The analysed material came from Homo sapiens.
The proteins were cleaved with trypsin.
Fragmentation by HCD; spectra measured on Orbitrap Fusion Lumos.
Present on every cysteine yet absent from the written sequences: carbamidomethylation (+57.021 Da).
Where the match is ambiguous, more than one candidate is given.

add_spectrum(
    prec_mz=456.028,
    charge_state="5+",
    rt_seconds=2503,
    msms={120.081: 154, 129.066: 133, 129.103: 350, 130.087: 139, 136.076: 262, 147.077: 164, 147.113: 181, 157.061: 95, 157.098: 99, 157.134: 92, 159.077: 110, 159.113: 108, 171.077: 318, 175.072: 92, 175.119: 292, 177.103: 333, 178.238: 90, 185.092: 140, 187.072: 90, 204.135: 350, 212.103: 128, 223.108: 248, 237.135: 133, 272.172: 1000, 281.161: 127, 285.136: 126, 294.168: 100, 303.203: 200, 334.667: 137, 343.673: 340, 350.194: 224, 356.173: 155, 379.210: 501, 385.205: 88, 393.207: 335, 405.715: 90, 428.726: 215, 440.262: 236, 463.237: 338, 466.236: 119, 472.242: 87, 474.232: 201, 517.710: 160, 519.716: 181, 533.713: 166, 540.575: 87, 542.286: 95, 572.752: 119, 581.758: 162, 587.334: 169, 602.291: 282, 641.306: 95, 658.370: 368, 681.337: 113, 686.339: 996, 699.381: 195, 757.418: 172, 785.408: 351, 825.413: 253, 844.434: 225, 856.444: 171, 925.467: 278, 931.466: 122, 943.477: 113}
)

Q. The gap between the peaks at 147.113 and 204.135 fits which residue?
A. That is a gap of 57.022, so it matches glycine (G) (residue mass 57.021).

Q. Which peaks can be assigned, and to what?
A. [(120.081, "imm. F"), (129.103, "y1-H2O"), (130.087, "y1-NH3"), (147.077, "internal SS-CO"), (147.113, "y1"), (157.061, "internal SS-H2O"), (157.098, "internal GV"), (159.077, "internal AS"), (175.072, "internal SS"), (187.072, "internal GE"), (204.135, "y2"), (237.135, "internal HV"), (285.136, "internal FH"), (294.168, "b2"), (303.203, "y3"), (334.667, "b6-H2O 2+"), (343.673, "b6 2+"), (356.173, "internal AFH"), (385.205, "y7-H2O 2+"), (393.207, "b7 2+"), (428.726, "b8 2+"), (440.262, "y4"), (463.237, "b9-H2O 2+"), (466.236, "y9 2+"), (472.242, "b9 2+"), (474.232, "y14 3+"), (542.286, "b4"), (587.334, "y5"), (658.370, "y6"), (686.339, "b6"), (757.418, "a7"), (785.408, "b7"), (844.434, "y8"), (856.444, "b8"), (925.467, "b9-H2O"), (931.466, "y9"), (943.477, "b9")]

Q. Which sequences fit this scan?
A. RHTFSGVASVESSSGEAFHVGK
How sure: 99%

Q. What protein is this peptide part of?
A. Alpha-2-HS-glycoprotein (AHSG, P12763, Bos taurus), residues 312 to 333.

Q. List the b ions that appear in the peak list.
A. b2, b4, b6, b7, b8 and b9.

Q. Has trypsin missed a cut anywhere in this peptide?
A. Yes, 1: after R1.